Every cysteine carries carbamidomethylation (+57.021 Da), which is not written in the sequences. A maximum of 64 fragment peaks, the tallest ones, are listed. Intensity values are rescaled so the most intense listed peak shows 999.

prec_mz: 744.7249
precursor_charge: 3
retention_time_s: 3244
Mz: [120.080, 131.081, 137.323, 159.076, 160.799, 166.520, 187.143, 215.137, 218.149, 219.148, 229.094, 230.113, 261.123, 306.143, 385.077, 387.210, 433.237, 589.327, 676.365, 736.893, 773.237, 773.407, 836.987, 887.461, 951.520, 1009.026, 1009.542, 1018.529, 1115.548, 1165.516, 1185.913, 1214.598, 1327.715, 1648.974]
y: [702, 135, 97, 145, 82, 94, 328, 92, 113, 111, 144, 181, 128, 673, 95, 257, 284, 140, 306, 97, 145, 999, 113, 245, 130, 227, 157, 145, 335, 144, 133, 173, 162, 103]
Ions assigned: y2 = 218.149, y4 = 433.237, y6 = 589.327, y8 = 773.407, y8++ = 387.210, y9 = 887.461, y11 = 1115.548, y12 = 1214.598, y13 = 1327.715, b2 = 159.076, b3 = 306.143, b7 = 676.365, a2 = 131.081, int(LT-CO) = 187.143, int(LT) = 215.137, int(NN) = 229.094, int(TQ) = 230.113, F immonium = 120.080
Proposed peptide: SAFVSALTQIVNNNPSGVSQAK
How sure: 99%
Mods: none
Monoisotopic mass: 2231.1546 Da
Mass error: -0.8 ppm
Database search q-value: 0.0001
Organism: Caenorhabditis elegans
Measured neutral mass: 2231.153 Da

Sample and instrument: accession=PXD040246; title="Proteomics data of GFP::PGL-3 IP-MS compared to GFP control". In terms of species, the sample is from Caenorhabditis elegans. Sample details: material: embryos; treatment: heat stress (26 °C); extract: GFP-Trap immunoprecipitation. The proteins were cleaved with trypsin. For these measurements the instrument was Orbitrap Exploris 480 and fragmentation was done by HCD.